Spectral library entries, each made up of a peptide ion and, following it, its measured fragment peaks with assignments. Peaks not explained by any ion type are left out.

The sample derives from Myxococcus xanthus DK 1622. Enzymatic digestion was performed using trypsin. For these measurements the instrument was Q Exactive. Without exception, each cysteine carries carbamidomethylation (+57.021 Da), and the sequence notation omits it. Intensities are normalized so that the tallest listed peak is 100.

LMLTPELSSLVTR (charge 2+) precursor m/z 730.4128
102.055	2	immonium E
104.053	4	immonium M
171.113	3	int(TP-CO)
173.128	4	int(LS-CO)
175.119	7	y1+
183.113	2	int(LS-H2O)
187.144	7	int(LT-CO)
197.129	3	int(LT-H2O)
199.108	5	int(TP)
201.123	6	int(LS)
215.139	20	int(LT)
217.137	46	a2+
227.102	9	int(PE)
245.132	60	b2+
276.167	2	y2+
296.197	7	int(LVT-H2O)
314.206	2	int(LVT)
346.180	7	int(MLT)
358.215	13	b3+
375.235	2	y3+
441.253	4	b4-H2O+
459.263	10	b4+
501.285	23	y9++
542.803	2	y10-H2O++
551.808	6	y10++
575.351	4	y5+
599.344	3	y11-H2O++
662.383	11	y6+
721.407	3	parent-H2O++
775.467	13	y7+
885.478	7	b8+
904.512	6	y8+
984.537	2	y9-NH3+
1001.562	100	y9+
1102.611	19	y10+
1215.695	15	y11+
Probability: 99%

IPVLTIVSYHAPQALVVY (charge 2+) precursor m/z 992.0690
169.134	20	int(PV-CO)
171.149	17	int(VV-CO)
182.082	10	y1+
183.149	22	a2+
197.129	39	int(PV)
199.144	12	int(VV)
211.144	45	b2+
213.160	11	int(VL)
226.119	15	int(PQ)
281.150	19	y2+
284.197	7	int(ALV)
297.156	36	int(APQ)
310.212	87	b3+
395.302	15	a4+
410.240	21	int(PQAL)
411.261	15	int(PVLT)
423.296	25	b4+
459.199	7	int(SYHA)
506.334	32	b5-H2O+
509.309	15	int(PQALV)
524.346	22	b5+
597.846	10	b11++
619.414	13	b6-H2O+
623.417	11	int(PVLTIV)
637.430	11	b6+
710.402	37	b13++
736.496	8	b7+
736.914	9	b14-H2O++
745.922	100	b14++
789.450	9	y7+
802.468	15	b15++
802.965	20	b15++ iso1
1123.657	12	b10+
1194.687	41	b11+
1247.649	6	y11+
1346.705	8	y12+
1560.844	10	y14+
1603.924	12	b15+
1702.995	9	b16+
Probability: 99%

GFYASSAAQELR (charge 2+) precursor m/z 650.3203
101.071	1	immonium Q
120.081	14	immonium F
136.076	100	immonium Y
158.092	2	y1-NH3+
159.077	2	int(AS)
175.119	11	y1+
177.102	23	a2+
205.097	14	b2+
207.113	11	int(YA-CO)
235.108	9	int(YA)
283.144	2	int(FY-CO)
288.203	8	y2+
311.138	1	int(FY)
322.140	2	int(YAS)
368.160	19	b3+
417.245	3	y3+
439.198	3	b4+
545.305	6	y4+
616.341	14	y5+
641.319	1	parent-H2O++
641.812	2	parent-NH3++
687.378	13	y6+
774.410	21	y7+
843.431	3	y8-H2O+
861.442	45	y8+
914.473	3	y9-H2O+
932.479	30	y9+
1077.530	1	y10-H2O+
1095.540	10	y10+
Probability: 99%

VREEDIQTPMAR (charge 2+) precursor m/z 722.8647
104.054	17	immonium M
175.119	75	y1+
239.150	43	b2-NH3+
256.178	18	b2+
327.167	13	int(QTP)
457.224	29	y4-NH3+
474.249	26	y4+
514.264	17	b4+
575.300	8	y5+
629.290	100	b5+
664.815	7	y11-NH3++
703.359	20	y6+
713.858	14	parent-H2O++
714.352	19	parent-NH3++
742.373	13	b6+
816.439	93	y7+
870.434	20	b7+
931.471	14	y8+
971.488	16	b8+
1189.543	30	y10+
1242.612	8	a11+
1270.603	16	b11+
Probability: 99%